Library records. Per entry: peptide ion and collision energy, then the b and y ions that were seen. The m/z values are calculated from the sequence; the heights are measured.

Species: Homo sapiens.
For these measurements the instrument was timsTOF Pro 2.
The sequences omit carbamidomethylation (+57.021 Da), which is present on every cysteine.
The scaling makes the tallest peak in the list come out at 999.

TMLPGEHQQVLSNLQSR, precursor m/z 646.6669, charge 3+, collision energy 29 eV
m/z 233.095 intensiteit 221 [b2];
m/z 346.180 intensiteit 128 [b3];
m/z 390.210 intensiteit 62 [y3];
m/z 409.230 intensiteit 91 [y7(2+)];
m/z 458.764 intensiteit 126 [y8(2+)];
m/z 503.294 intensiteit 94 [y4];
m/z 511.740 intensiteit 123 [b9(2+)];
m/z 561.274 intensiteit 66 [b10(2+)];
m/z 586.823 intensiteit 85 [y10(2+)];
m/z 617.337 intensiteit 33 [y5];
m/z 617.816 intensiteit 71 [b11(2+)];
m/z 629.296 intensiteit 83 [b6];
m/z 655.352 intensiteit 78 [y11(2+)];
m/z 661.332 intensiteit 137 [b12(2+)];
m/z 704.369 intensiteit 226 [y6];
m/z 719.873 intensiteit 96 [y12(2+)];
m/z 748.384 intensiteit 91 [y13(2+)];
m/z 774.896 intensiteit 59 [b14(2+)];
m/z 796.911 intensiteit 999 [y14(2+)];
m/z 817.453 intensiteit 130 [y7];
m/z 853.453 intensiteit 473 [y15(2+)];
m/z 916.521 intensiteit 51 [y8];
m/z 918.973 intensiteit 16 [y16(2+)];
m/z 1022.472 intensiteit 33 [b9];
m/z 1044.580 intensiteit 13 [y9];
m/z 1121.541 intensiteit 106 [b10];
m/z 1172.638 intensiteit 29 [y10];
m/z 1234.625 intensiteit 78 [b11]

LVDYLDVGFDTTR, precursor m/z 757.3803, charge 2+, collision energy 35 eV
m/z 328.187 intensiteit 198 [b3];
m/z 491.250 intensiteit 179 [b4];
m/z 492.241 intensiteit 194 [y4];
m/z 604.334 intensiteit 280 [b5];
m/z 639.310 intensiteit 167 [y5];
m/z 696.331 intensiteit 280 [y6];
m/z 719.361 intensiteit 999 [b6];
m/z 795.400 intensiteit 451 [y7];
m/z 818.429 intensiteit 171 [b7];
m/z 910.427 intensiteit 431 [y8];
m/z 1023.511 intensiteit 206 [y9];
m/z 1186.574 intensiteit 43 [y10];
m/z 1301.601 intensiteit 245 [y11]

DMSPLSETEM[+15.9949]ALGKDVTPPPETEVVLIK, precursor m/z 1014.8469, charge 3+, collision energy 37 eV
m/z 611.358 intensiteit 999 [y11(2+)];
m/z 661.882 intensiteit 931 [y12(2+)];
m/z 860.892 intensiteit 562 [b16(2+)];
m/z 911.416 intensiteit 524 [b17(2+)];
m/z 918.030 intensiteit 301 [y17(2+)];
m/z 953.548 intensiteit 630 [y18(2+)];
m/z 959.942 intensiteit 795 [b18(2+)];
m/z 990.408 intensiteit 824 [b9];
m/z 1008.469 intensiteit 699 [b19(2+)];
m/z 1027.603 intensiteit 301 [y9];
m/z 1124.656 intensiteit 349 [y10];
m/z 1137.444 intensiteit 242 [b10];
m/z 1221.709 intensiteit 310 [y11];
m/z 1322.757 intensiteit 446 [y12];
m/z 1398.733 intensiteit 437 [y26(2+)];
m/z 1448.714 intensiteit 262 [b27(2+)]

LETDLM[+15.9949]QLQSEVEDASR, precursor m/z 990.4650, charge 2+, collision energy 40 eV
m/z 448.215 intensiteit 812 [y4];
m/z 459.209 intensiteit 983 [b4];
m/z 577.258 intensiteit 734 [y5];
m/z 676.326 intensiteit 999 [y6];
m/z 892.401 intensiteit 905 [y8];
m/z 960.471 intensiteit 874 [b8];
m/z 1133.543 intensiteit 687 [y10];
m/z 1408.637 intensiteit 624 [y12]

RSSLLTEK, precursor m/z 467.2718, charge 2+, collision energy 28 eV
m/z 276.155 intensiteit 179 [y2];
m/z 331.172 intensiteit 224 [b3];
m/z 377.203 intensiteit 95 [y3];
m/z 444.257 intensiteit 353 [b4];
m/z 557.341 intensiteit 559 [b5];
m/z 603.371 intensiteit 103 [y5];
m/z 658.388 intensiteit 999 [b6];
m/z 690.403 intensiteit 38 [y6];
m/z 777.435 intensiteit 330 [y7];
m/z 787.431 intensiteit 220 [b7]

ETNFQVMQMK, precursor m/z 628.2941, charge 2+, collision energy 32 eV
m/z 278.153 intensiteit 485 [y2];
m/z 345.140 intensiteit 127 [b3];
m/z 406.212 intensiteit 145 [y3];
m/z 492.209 intensiteit 55 [b4];
m/z 537.252 intensiteit 934 [y4];
m/z 620.267 intensiteit 192 [b5];
m/z 636.321 intensiteit 632 [y5];
m/z 719.336 intensiteit 217 [b6];
m/z 764.379 intensiteit 999 [y6];
m/z 850.376 intensiteit 137 [b7];
m/z 911.448 intensiteit 722 [y7];
m/z 1025.491 intensiteit 367 [y8];
m/z 1109.475 intensiteit 100 [b9];
m/z 1126.538 intensiteit 67 [y9]

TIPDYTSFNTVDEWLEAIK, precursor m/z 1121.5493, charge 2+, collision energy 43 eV
m/z 590.282 intensiteit 813 [b5];
m/z 691.330 intensiteit 651 [b6];
m/z 759.440 intensiteit 883 [y6];
m/z 925.430 intensiteit 953 [b8];
m/z 1003.509 intensiteit 279 [y8];
m/z 1039.473 intensiteit 256 [b9];
m/z 1102.578 intensiteit 256 [y9];
m/z 1140.521 intensiteit 488 [b10];
m/z 1203.626 intensiteit 859 [y10];
m/z 1317.668 intensiteit 999 [y11];
m/z 1464.737 intensiteit 256 [y12]

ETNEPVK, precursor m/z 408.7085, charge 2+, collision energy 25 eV
m/z 343.234 intensiteit 999 [y3];
m/z 472.277 intensiteit 389 [y4];
m/z 571.236 intensiteit 631 [b5];
m/z 586.320 intensiteit 673 [y5];
m/z 670.304 intensiteit 305 [b6];
m/z 687.367 intensiteit 862 [y6]

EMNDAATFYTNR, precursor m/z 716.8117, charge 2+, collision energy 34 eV
m/z 261.090 intensiteit 125 [b2];
m/z 289.162 intensiteit 121 [y2];
m/z 375.133 intensiteit 95 [b3];
m/z 390.210 intensiteit 188 [y3];
m/z 490.160 intensiteit 221 [b4];
m/z 553.273 intensiteit 310 [y4];
m/z 561.197 intensiteit 227 [b5];
m/z 632.234 intensiteit 144 [b6];
m/z 700.341 intensiteit 423 [y5];
m/z 733.282 intensiteit 135 [b7];
m/z 801.389 intensiteit 821 [y6];
m/z 872.426 intensiteit 999 [y7];
m/z 880.351 intensiteit 100 [b8];
m/z 943.463 intensiteit 352 [y8];
m/z 1043.414 intensiteit 125 [b9];
m/z 1058.490 intensiteit 77 [y9];
m/z 1172.533 intensiteit 208 [y10]

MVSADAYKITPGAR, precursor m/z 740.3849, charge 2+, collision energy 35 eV
m/z 400.230 intensiteit 999 [y4];
m/z 501.278 intensiteit 768 [y5];
m/z 504.212 intensiteit 525 [b5];
m/z 575.249 intensiteit 666 [b6];
m/z 614.362 intensiteit 756 [y6];
m/z 738.313 intensiteit 845 [b7];
m/z 742.457 intensiteit 794 [y7];
m/z 866.408 intensiteit 320 [b8];
m/z 905.520 intensiteit 679 [y8];
m/z 976.557 intensiteit 577 [y9];
m/z 979.492 intensiteit 679 [b9];
m/z 1080.539 intensiteit 128 [b10];
m/z 1091.584 intensiteit 615 [y10];
m/z 1249.654 intensiteit 525 [y12]

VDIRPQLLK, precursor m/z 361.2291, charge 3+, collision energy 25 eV
m/z 260.197 intensiteit 511 [y2];
m/z 373.281 intensiteit 276 [y3];
m/z 434.292 intensiteit 700 [y7(2+)];
m/z 484.288 intensiteit 304 [b4];
m/z 491.806 intensiteit 999 [y8(2+)];
m/z 501.340 intensiteit 333 [y4];
m/z 598.392 intensiteit 304 [y5];
m/z 709.399 intensiteit 511 [b6];
m/z 754.493 intensiteit 253 [y6];
m/z 867.577 intensiteit 132 [y7]